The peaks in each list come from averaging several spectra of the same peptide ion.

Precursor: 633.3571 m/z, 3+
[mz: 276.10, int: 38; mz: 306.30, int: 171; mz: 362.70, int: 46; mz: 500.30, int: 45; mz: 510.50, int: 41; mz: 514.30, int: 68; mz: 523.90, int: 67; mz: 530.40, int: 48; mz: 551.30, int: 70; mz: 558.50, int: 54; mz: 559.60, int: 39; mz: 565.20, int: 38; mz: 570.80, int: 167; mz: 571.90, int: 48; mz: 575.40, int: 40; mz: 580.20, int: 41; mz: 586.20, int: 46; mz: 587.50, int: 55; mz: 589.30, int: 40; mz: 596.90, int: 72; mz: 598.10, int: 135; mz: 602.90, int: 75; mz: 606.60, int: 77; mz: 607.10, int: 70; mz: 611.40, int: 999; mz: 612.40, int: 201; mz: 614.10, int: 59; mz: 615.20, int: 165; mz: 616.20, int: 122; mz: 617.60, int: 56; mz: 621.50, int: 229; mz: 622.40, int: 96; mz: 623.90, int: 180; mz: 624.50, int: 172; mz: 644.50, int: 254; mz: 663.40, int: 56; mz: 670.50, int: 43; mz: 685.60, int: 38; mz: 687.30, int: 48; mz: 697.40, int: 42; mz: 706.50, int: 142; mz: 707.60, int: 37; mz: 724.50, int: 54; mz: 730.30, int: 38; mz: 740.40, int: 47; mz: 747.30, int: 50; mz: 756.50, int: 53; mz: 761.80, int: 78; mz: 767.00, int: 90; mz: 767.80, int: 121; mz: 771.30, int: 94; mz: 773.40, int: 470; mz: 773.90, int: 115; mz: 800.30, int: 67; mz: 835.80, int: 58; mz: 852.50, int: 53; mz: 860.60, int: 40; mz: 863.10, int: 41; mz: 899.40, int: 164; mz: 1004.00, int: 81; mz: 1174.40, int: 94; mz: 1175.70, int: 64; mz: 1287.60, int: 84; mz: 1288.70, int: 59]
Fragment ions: y5 (611.40), b11^2 (644.50), y5+i (612.40), y5^2 (306.30), b8 (899.40), b10 (1174.40), b11 (1287.60), y4 (514.30), b9^2 (523.90), b7 (800.30), b11+i (1288.70), y6 (724.50), y7 (852.50), b6 (687.30), y6^2 (362.70), y8^2 (500.30)
Candidate peptides:
1. LM[Oxidation]ALIELVFQLPPNQR (prob. 99%)
Molecular formula: C87H144N22O23S
Calculated monoisotopic mass: 1897.0495 Da
Protein's organism: Schizosaccharomyces pombe

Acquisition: The sample material stems from Schizosaccharomyces pombe. The experiment used CID for fragmentation. Expect fragment mass errors of up to 0.5 m/z.